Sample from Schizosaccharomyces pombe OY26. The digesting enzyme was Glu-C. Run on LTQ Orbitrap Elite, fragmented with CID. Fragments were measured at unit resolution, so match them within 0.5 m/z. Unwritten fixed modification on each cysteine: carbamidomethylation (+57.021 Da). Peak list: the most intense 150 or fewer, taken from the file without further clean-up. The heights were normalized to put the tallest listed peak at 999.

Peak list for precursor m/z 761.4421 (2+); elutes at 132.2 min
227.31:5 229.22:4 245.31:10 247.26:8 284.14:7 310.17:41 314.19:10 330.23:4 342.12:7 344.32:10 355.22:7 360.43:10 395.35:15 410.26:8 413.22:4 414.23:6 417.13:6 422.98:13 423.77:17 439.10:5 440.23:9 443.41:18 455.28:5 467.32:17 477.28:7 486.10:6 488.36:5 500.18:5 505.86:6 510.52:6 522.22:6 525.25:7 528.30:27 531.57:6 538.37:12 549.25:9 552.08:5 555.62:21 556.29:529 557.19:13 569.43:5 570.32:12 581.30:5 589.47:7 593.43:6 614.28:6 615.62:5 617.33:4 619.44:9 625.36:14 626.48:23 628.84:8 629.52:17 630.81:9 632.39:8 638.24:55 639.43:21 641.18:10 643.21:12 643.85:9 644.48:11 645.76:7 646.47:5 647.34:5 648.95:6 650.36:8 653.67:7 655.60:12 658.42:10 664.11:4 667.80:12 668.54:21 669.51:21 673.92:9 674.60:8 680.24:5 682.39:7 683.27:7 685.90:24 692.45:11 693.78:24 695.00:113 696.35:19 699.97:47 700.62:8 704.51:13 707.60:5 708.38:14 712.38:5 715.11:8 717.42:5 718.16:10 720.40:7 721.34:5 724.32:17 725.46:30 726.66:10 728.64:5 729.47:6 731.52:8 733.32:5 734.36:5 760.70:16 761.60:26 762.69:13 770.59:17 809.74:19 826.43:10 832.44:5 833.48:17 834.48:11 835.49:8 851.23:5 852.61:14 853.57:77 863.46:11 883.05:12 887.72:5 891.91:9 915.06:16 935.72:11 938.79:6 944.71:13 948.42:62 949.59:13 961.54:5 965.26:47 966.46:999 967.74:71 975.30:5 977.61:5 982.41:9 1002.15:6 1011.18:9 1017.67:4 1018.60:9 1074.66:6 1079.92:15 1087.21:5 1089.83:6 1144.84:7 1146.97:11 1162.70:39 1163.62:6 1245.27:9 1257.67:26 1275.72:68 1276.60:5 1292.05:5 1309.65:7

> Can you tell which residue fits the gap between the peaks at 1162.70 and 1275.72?
Difference 113.02, in line with leucine or isoleucine (L/I) (residue mass 113.08).

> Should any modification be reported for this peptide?
No, none.

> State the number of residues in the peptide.
14 residues long.

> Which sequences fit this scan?
LEAELPVTIPVIID - 99%

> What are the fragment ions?
a5 528.30
y5 or b5 556.29
y6 669.51
b13 2+ 695.00
b8 853.57
y9 or b9 966.46
b11 1162.70
b11 M+1 1163.62
b12-H2O 1257.67
b12 1275.72
b12 M+1 1276.60

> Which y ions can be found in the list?
y6.

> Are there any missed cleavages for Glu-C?
Missed after E2 and E4; count 2.